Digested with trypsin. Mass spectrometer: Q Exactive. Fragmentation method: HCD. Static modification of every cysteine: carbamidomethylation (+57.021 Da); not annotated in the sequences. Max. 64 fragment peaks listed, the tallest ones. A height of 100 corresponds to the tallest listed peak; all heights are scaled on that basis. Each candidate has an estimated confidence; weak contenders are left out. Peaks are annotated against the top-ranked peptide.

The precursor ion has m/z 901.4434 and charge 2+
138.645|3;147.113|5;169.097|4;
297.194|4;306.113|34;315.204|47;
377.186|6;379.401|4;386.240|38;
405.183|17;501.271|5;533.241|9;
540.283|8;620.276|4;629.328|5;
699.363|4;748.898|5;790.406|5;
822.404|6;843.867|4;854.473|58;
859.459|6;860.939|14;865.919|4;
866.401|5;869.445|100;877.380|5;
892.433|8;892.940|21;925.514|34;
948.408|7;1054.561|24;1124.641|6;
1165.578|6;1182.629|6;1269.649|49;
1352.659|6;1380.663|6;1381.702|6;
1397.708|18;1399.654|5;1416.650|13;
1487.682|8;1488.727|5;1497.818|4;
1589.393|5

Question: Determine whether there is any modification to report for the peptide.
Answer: Yes (oxidation on M3).

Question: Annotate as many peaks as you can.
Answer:
mz,ion
869.445,parent-CH4SO++
854.473,y8+
1269.649,y12+
315.204,y3+
386.240,y4+
925.514,y9+
306.113,b3+
1054.561,y10+
892.940,parent-NH3++
1397.708,y13+
405.183,b4+
1416.650,b13+
533.241,b5+
892.433,parent-H2O++
1487.682,b14+
540.283,int(PKQDA)
948.408,b9+
822.404,y15++
1182.629,y11+
1165.578,y11-NH3+
377.186,a4+
1380.663,y13-NH3+
1352.659,b13-CH4SO+
147.113,y1+
629.328,y6+
501.271,y5+
877.380,b8+
748.898,y14++
790.406,y15-CH4SO++
699.363,y13++
865.919,y16++
620.276,b6+
297.194,y3-H2O+
169.097,int(AP)

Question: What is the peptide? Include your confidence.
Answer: ASM[+15.9949]VQSQEAPKQDAPAK (99%)

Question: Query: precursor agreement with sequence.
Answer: Theoretical m/z 901.4411; mass error +2.6 ppm.

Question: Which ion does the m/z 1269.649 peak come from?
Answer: At m/z 1269.649 the ion is y12+, which denotes the last 12 residues (SQEAPKQDAPAK), charge 1+.

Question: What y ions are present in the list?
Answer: y1, y3, y4, y5, y6, y8, y9, y10, y11, y12, y13, y14, y15 and y16.